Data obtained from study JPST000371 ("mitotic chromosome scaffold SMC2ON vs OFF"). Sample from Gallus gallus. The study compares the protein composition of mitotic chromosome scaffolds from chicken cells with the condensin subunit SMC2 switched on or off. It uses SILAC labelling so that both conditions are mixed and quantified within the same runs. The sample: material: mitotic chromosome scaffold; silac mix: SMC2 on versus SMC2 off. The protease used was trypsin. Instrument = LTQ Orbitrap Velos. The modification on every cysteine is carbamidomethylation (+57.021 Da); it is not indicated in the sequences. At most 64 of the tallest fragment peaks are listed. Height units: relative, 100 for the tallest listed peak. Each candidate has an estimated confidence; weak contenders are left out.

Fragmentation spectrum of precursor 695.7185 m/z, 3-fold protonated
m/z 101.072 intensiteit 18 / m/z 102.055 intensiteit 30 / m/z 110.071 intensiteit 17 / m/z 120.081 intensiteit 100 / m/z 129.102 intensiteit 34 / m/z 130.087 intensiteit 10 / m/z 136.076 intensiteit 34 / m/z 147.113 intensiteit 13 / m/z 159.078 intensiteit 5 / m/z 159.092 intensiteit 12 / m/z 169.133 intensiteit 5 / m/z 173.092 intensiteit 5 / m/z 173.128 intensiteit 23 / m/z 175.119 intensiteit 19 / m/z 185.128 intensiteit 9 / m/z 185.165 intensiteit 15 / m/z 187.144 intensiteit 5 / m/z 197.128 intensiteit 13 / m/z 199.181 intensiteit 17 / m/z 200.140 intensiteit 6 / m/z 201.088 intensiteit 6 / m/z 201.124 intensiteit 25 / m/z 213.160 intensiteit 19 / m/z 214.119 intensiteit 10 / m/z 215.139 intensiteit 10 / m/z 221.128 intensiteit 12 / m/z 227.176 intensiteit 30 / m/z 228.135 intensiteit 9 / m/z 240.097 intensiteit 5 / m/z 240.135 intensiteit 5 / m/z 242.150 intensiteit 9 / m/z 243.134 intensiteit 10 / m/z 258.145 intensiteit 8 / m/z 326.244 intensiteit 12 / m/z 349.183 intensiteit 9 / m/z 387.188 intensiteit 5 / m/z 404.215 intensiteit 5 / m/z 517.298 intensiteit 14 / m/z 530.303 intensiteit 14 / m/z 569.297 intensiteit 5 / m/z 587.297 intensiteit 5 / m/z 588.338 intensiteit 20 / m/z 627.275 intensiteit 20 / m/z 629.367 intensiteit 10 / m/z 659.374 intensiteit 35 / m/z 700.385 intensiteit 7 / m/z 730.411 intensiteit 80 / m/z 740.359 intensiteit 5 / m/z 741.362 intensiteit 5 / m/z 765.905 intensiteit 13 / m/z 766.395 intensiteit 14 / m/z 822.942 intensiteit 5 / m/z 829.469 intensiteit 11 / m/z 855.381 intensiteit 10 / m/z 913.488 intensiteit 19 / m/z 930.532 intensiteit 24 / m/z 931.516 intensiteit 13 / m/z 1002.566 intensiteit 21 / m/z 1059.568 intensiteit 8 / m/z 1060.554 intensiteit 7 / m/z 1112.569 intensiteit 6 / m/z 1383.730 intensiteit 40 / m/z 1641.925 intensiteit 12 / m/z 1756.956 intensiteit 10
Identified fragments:
immonium Q	101.07
a1	102.06
y1-H2O	129.10
y1-NH3	130.09
y1	147.11
int. AAA	214.12
b2-H2O	240.14
int. VAA	242.15
b2	258.15
int. IIV	326.24
b3	387.19
y3	404.22
y4	517.30
b5-H2O	569.30
b5	587.30
y5	588.34
y6	659.37
b6	700.39
y7	730.41
y9	930.53
y10	1059.57
Putative IDs:
1) EKESIIVNLETVAAALQEK	secure, 99%
Modified residues: none
Mass error: -1.4 ppm
Matched intensity: 35%
Source protein: Kinesin family member 20B (KIF20B, A0A8V0Z6D7)
Residues whose order the peaks leave open: E1-K2, S4-I5, V7-L9, T11-V12, Q17-E18